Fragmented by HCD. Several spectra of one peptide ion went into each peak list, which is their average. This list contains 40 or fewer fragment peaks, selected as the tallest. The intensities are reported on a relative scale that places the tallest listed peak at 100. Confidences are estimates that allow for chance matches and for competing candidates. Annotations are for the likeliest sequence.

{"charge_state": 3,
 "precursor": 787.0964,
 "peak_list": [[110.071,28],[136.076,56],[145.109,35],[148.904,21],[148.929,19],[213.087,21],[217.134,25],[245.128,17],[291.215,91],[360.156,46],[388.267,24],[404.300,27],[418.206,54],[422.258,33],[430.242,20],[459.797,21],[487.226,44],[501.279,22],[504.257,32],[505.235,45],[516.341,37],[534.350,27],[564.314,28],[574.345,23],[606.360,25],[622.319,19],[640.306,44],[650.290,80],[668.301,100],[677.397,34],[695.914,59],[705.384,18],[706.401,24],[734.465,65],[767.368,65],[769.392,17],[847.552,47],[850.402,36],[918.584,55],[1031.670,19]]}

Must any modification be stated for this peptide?
Reportable modification: yes; an iTRAQ 4-plex tag on the N-terminus and an iTRAQ 4-plex tag on K18.

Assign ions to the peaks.
668.301 → b5
650.290 → b5-H2O
734.465 → y5
767.368 → b6
695.914 → y11^2
136.076 → imm(Y)
918.584 → y7
418.206 → b3
847.552 → y6
360.156 → int(PFD)
505.235 → b4
487.226 → b4-H2O
640.306 → a5
516.341 → y8^2
850.402 → b7-H2O
145.109 → cleaved tag
534.350 → y3
217.134 → int(PF-CO)
459.797 → y7^2
1031.670 → y8
245.128 → int(PF)

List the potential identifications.
[+144.1021]-SGESYVTTPFDIALSISK[+144.1021]R (0.99)

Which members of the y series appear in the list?
y3, y5, y6, y7, y8 and y11.

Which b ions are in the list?
b3, b4, b5 and b6.

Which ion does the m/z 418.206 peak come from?
m/z 418.206 is identified as b3, representing the first 3 residues (SGE), charge 1+.